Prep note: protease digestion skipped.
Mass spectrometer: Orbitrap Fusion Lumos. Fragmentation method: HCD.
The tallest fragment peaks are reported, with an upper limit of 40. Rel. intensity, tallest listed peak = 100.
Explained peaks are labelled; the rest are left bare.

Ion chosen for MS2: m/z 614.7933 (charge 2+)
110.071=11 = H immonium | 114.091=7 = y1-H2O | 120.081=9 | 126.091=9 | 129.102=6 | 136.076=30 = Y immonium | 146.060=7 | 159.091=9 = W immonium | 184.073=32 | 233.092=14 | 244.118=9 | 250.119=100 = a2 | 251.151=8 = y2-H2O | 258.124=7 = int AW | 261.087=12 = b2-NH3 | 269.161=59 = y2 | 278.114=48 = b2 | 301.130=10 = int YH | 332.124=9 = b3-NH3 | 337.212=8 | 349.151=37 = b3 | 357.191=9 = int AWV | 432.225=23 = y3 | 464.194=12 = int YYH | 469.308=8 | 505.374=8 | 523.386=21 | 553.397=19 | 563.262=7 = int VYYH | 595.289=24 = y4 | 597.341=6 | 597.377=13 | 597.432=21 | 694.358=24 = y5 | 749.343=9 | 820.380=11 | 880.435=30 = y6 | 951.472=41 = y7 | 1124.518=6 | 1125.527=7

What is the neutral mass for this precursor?
1227.572 Da. Working: subtract the proton mass 1.00728 from the m/z, then multiply by 2.

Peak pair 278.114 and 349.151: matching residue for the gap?
The observed gap, 71.037, agrees with the residue mass of alanine (A), 71.037.

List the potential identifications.
NYAWVYYHL
How sure: secure, 99%